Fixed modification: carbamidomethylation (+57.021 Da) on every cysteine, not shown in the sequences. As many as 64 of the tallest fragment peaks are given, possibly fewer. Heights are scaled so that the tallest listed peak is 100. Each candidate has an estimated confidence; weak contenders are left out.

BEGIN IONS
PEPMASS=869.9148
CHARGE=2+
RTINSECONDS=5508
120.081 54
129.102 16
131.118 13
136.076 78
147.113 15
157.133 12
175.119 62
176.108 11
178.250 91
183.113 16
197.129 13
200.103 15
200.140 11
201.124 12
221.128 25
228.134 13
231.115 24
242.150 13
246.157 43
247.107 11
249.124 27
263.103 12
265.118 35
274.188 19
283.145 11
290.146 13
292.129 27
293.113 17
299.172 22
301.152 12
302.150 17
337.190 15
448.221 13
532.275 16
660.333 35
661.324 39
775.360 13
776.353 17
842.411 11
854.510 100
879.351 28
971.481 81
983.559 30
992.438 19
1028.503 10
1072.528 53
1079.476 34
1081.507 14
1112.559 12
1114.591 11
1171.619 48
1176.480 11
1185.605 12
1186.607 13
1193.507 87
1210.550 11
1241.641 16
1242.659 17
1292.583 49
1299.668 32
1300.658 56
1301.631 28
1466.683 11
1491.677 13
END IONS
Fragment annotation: y1 +R 175.12; y2 +A 246.16; y6 660.33; y7 +D 775.36; y9 +PV 971.48; y10 +T 1072.53; y11 +L 1185.61; b3 +AGY 292.13; imm(F) 120.08; imm(Y) 136.08; y11+i 1186.61
Sequences that fit:
* AGYFDLTPVDLGEDAR 0.99
Mods: none
Chemical formula: C77H115N19O27
Mass error: -3.4 ppm
Bonds covered: 8 of 15
Order not shown by the fragments: A1-Y3, F4-D5, P8-V9, L11-D14
Apparently also in the isolation window: EYFGAGMEPEVAAIVR, 2+, precursor 869.93. Ions: y2 274.19; b2 293.11; y8 854.51; y9 983.56; y10 1114.59; y11 1171.62; y12 1242.66; y13 1299.67

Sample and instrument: Taxonomy: Moorella thermoacetica ATCC 39073. The digestion used trypsin. The peptide ions were fragmented by HCD; the mass spectrometer was Orbitrap Fusion Lumos.